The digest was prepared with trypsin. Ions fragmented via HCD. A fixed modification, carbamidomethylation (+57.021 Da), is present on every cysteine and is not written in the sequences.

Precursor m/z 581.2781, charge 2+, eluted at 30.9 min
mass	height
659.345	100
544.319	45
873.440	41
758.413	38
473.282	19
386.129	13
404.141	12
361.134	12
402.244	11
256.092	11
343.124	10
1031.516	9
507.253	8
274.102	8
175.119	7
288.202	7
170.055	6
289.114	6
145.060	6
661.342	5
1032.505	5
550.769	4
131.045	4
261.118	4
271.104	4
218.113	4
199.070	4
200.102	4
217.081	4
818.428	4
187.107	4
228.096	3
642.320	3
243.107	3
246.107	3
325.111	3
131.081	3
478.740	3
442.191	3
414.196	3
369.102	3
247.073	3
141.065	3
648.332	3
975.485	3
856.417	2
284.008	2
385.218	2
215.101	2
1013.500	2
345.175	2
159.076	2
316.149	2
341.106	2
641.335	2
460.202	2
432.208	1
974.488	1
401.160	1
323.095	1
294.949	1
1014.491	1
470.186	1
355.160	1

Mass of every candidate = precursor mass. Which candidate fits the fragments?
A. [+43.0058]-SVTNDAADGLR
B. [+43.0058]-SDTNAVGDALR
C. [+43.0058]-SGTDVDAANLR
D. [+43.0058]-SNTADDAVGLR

C - [+43.0058]-SGTDVDAANLR. A count of matched b and y ions gives 4 for A, 4 for B, 13 for C and 4 for D.

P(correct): 99%
Fragment annotation:
- 659.35: y6
- 544.32: y5
- 873.44: y8
- 758.41: y7
- 473.28: y4
- 386.13: b4-H2O
- 404.14: b4
- 402.24: y3
- 256.09: GTD-H2O internal
- 1031.52: y10
- 507.25: y10-H2O++
- 274.10: GTD internal
- 175.12: y1
- 288.20: y2
- 170.06: b2-H2O
- 289.11: b3
- 131.05: b1
- 261.12: a3
- 271.10: b3-H2O
- 199.07: TD-H2O internal
- 217.08: TD internal
- 187.11: DV-CO internal
- 642.32: y6-NH3
- 131.08: GT-CO internal
- 478.74: y9-H2O++
- 141.07: GT-H2O internal
- 856.42: y8-NH3
- 385.22: y3-NH3
- 215.10: DV internal
- 1013.50: y10-H2O
- 159.08: GT internal
- 316.15: TDV internal
- 641.34: y6-H2O
- 974.49: y9
- 1014.49: y10-NH3